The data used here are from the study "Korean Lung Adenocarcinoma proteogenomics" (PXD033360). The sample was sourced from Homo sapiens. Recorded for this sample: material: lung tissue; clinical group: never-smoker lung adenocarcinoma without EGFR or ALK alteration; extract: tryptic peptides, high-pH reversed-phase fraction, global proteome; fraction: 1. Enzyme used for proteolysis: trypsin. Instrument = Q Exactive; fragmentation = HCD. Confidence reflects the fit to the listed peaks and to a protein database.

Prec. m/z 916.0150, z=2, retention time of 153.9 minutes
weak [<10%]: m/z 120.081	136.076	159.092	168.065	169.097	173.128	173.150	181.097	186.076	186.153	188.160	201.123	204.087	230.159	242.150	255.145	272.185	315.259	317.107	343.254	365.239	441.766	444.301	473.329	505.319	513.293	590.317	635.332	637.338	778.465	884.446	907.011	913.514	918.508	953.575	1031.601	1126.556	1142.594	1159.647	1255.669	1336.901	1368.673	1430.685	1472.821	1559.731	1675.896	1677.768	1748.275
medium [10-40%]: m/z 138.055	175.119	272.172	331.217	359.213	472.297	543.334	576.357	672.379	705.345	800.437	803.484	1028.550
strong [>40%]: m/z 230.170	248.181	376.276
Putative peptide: [TMT6plex]-ELAEQLDNIAEK[TMT6plex] (confidence 0.99)
Modified residues: a TMT 6/10/11-plex tag on the N-terminus and a TMT 6/10/11-plex tag on K12
Formula: C74[13C]8H137N17[15N]2O27
Theoretical neutral mass: 1830.0140 Da
Precursor mass error: +0.8 ppm
Cleavages seen: 11 of 11
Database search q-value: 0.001
Protein: Collagen alpha-3(VI) chain (COL6A3, P12111)
Position in protein: 2016-2027
Organism: Homo sapiens
Cleavage: one end was not made by the enzyme
Residues the ladder does not order: none
Annotated peaks: 230.170 intact tag | 331.217 a(1) | 359.213 b(1) | 376.276 y(1) | 444.301 a(2) | 472.297 b(2) | 505.319 y(2) | 543.334 b(3) | 576.357 y(3) | 672.379 b(4) | 800.437 b(5) | 803.484 y(5) | 907.011 precursor-H2O++ | 913.514 b(6) | 918.508 y(6) | 1028.550 b(7) | 1031.601 y(7) | 1142.594 b(8) | 1159.647 y(8) | 1255.669 b(9) | 1472.821 y(11)